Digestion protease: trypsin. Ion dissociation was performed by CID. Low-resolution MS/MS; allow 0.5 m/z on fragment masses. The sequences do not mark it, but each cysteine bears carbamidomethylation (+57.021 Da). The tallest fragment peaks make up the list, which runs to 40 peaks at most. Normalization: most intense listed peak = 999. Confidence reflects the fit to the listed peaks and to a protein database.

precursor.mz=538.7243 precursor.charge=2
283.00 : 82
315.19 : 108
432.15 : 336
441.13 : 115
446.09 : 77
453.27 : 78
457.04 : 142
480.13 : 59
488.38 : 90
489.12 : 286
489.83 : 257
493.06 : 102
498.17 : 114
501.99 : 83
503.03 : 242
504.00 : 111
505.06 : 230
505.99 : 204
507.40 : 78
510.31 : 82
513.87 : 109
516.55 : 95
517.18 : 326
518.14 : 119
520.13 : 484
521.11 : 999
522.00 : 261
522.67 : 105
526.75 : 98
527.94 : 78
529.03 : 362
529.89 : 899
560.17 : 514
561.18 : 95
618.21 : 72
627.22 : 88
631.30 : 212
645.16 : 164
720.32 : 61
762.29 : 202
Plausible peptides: {"GPCMAGAPCR": 0.99}
Molecular formula: C41H69N15O13S3; Backbone bonds with an ion: 5 of 9; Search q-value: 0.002; Neutral mass: 1075.434 Da
Assignments: parent-H2O++ at 529.89 | y(5)+ at 560.17 | y(3)+ at 432.15 | b(5)+ at 517.18 | a(5)+ at 489.12 | y(6)+ at 631.30 | y(7)+ at 762.29 | b(7)+ at 645.16 | b(5)+ 13C at 518.14 | b(3)+ at 315.19 | y(5)+ 13C at 561.18 | b(7)-H2O+ at 627.22 | y(9)++ at 510.31 | b(4)+ at 446.09